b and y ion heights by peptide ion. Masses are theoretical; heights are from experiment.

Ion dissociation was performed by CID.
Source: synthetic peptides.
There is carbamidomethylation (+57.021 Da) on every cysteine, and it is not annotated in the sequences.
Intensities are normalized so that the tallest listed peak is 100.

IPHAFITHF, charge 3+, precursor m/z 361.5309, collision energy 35
166.086 6 y1
283.658 3 b5++
332.676 2 y5++
340.200 1 b6++
348.203 2 b3
404.193 4 y3
436.724 2 y7++
459.253 7 b8++
485.251 100 y8++
517.277 6 y4
566.309 2 b5
735.382 2 y6

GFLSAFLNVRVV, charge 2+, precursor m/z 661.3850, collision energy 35
205.097 7 b2
318.181 4 b3
373.256 4 y3
459.282 1 y8++
472.324 3 y4
476.250 5 b5
502.798 10 y9++
553.311 2 b10++
559.340 27 y10++
586.367 12 y5
602.846 100 b11++
623.319 7 b6
632.874 15 y11++
699.451 9 y6
736.403 3 b7
846.520 16 y7
850.446 1 b8
917.557 4 y8
949.514 2 b9
1004.589 13 y9
1105.615 4 b10
1117.673 35 y10
1204.684 1 b11

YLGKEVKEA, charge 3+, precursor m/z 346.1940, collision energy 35
277.155 15 b2
296.160 1 b5++
334.176 1 b3
380.714 100 y7++
437.256 53 y8++
446.261 3 y4
575.304 2 y5

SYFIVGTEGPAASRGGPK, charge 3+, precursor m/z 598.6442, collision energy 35
251.103 11 b2
398.171 12 b3
449.249 8 y10++
511.255 11 b4
514.310 3 y5
564.294 7 y12++
592.805 34 y13++
610.324 6 b5
642.339 28 y14++
667.345 1 b6
698.881 33 y15++
772.415 100 y16++
897.490 2 y10

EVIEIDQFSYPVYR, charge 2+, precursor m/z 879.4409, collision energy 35
338.182 4 y2
342.202 2 b3
471.245 7 b4
534.303 100 y4
584.329 6 b5
697.367 31 y5
699.356 4 b6
708.843 3 y11++
765.385 6 y12++
784.399 30 y6
827.415 6 b7
931.467 22 y7
974.483 14 b8
1059.526 11 y8
1061.515 14 b9
1174.553 34 y9
1224.578 27 b10
1287.637 10 y10
1416.679 8 y11
1420.699 2 b12
1583.763 2 b13

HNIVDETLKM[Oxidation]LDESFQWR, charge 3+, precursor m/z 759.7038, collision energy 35
252.109 18 b2
361.198 10 y2
365.193 10 b3
464.262 12 b4
484.217 2 y7++
489.257 12 y3
579.289 22 b5
599.300 8 b10++
614.277 8 y9++
636.325 18 y4
655.842 15 b11++
678.324 22 y10++
708.331 18 b6
713.356 32 b12++
723.357 43 y5
734.866 12 y11++
777.877 5 b13++
785.390 5 y12++
809.379 15 b7
821.393 5 b14++
849.911 35 y13++
852.400 73 y6
894.927 10 b15++
907.425 22 y14++
922.463 32 b8
956.959 55 y15++
958.957 10 b16++
967.427 45 y7
1013.501 85 y16++
1050.558 22 b9
1051.996 12 b17++
1070.523 100 y17++
1080.511 32 y8
1227.546 27 y9
1355.641 5 y10

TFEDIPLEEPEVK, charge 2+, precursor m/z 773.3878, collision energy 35
249.123 2 b2
378.166 2 b3
470.753 1 y8++
472.277 9 y4
493.193 8 b4
601.319 6 y5
606.277 28 b5
649.330 2 y11++
730.362 4 y6
843.446 2 y7
940.499 100 y8
945.456 4 b8
1053.583 4 y9
1074.499 6 b9
1168.610 5 y10
1297.652 6 y11
1399.663 2 b12

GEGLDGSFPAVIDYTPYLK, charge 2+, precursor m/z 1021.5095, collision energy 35
423.260 1 y3
472.204 4 b5
520.313 20 y4
556.305 2 y9++
616.257 3 b7
621.361 10 y5
640.350 2 y11++
713.884 1 y12++
763.326 10 b8
784.424 11 y6
785.911 3 y14++
843.425 1 y15++
860.378 1 b9
899.451 25 y7
928.477 4 y17++
931.416 2 b10
992.999 6 y18++
1012.535 23 y8
1030.484 2 b11
1111.603 9 y9
1143.568 7 b12
1182.641 4 y10
1258.595 7 b13
1279.693 100 y11
1421.658 6 b14
1426.762 22 y12
1513.794 5 y13
1522.706 13 b15
1570.815 15 y14
1685.842 6 y15
1782.822 2 b17
1895.906 3 b18

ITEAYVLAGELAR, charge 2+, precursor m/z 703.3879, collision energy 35
215.139 2 b2
246.156 9 y2
344.182 1 b3
359.240 8 y3
414.751 2 y8++
415.219 6 b4
488.283 17 y4
531.801 3 y10++
545.304 100 y5
578.282 16 b5
596.322 13 y11++
616.341 58 y6
646.846 14 y12++
677.350 35 b6
729.425 42 y7
790.435 23 b7
828.494 35 y8
861.472 49 b8
918.493 13 b9
991.557 19 y9
1047.536 9 b10
1062.594 8 y10
1160.620 13 b11
1191.637 8 y11
1231.657 9 b12

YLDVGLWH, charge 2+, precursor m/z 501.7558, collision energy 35
156.077 1 y1
277.155 29 b2
342.156 6 y2
392.182 19 b3
455.240 4 y3
491.250 13 b4
512.262 33 y4
548.271 3 b5
611.330 15 y5
661.356 4 b6
726.357 100 y6
839.441 4 y7

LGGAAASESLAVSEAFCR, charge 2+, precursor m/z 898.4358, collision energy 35
335.150 7 y2
370.208 2 b5
441.246 6 b6
482.218 18 y3
526.763 2 y9++
528.278 2 b7
553.255 25 y4
570.279 1 y10++
657.320 6 b8
678.317 1 y12++
682.298 20 y5
713.835 2 y13++
744.352 5 b9
749.354 1 y14++
769.330 100 y6
784.872 1 y15++
813.383 3 y16++
841.894 7 y17++
857.436 16 b10
868.398 41 y7
928.473 10 b11
939.435 48 y8
1027.542 26 b12
1052.519 12 y9
1114.574 7 b13
1139.551 22 y10
1243.616 3 b14
1268.594 10 y11
1314.654 7 b15
1355.626 20 y12
1426.663 9 y13
1461.722 3 b16
1497.700 2 y14
1621.753 2 b17

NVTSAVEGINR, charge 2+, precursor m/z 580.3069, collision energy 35
175.119 3 y1
214.119 28 b2
289.162 21 y2
315.166 10 b3
402.246 12 y3
459.267 57 y4
473.235 16 b5
473.751 19 y9++
523.285 6 y10++
572.304 58 b6
588.310 42 y5
687.378 47 y6
701.346 23 b7
758.416 23 y7
845.448 35 y8
871.452 15 b9
946.495 100 y9
985.495 4 b10